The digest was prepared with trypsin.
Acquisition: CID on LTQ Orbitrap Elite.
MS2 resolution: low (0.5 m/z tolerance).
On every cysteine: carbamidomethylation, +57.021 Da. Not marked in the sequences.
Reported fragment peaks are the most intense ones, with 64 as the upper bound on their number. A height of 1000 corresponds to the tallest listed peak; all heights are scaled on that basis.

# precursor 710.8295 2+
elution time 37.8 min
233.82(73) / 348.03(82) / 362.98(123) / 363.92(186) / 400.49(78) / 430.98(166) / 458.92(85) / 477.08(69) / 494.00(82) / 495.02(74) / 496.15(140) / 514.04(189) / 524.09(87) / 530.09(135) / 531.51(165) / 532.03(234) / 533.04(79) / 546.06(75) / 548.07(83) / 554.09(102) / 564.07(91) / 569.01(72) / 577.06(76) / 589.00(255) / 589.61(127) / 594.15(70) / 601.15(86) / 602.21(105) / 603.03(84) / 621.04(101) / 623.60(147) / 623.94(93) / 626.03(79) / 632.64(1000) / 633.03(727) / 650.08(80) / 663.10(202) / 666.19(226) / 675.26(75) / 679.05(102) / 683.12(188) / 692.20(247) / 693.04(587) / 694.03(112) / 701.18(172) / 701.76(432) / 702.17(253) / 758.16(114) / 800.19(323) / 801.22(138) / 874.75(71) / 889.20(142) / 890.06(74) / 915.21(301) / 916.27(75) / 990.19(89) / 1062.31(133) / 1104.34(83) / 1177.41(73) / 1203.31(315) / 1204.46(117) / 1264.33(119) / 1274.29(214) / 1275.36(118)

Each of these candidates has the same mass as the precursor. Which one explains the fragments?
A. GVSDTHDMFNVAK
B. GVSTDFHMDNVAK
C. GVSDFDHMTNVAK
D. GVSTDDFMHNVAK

GVSDFDHMTNVAK, option C.

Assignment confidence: 99%
Marked peaks: y11^2+ (632.64); prec-H2O^2+ (701.76); y7 (800.19); b11 (1203.31); y8 (915.21); y10^2+ (589.00); y5 (532.03); b12 (1274.29); y6 (663.10); y5-H2O (514.04); y4 (430.98); y9^2+ (531.51); b8 (889.20); y7 M+1 (801.22); y9 (1062.31); y11 (1264.33); b12 M+1 (1275.36); b11 M+1 (1204.46); b7 (758.16); b11^2+ (602.21); b6 (621.04); b9 (990.19); b10 (1104.34); y5 M+1 (533.04); y7^2+ (400.49); y8 M+1 (916.27); b8 M+1 (890.06); y10 (1177.41)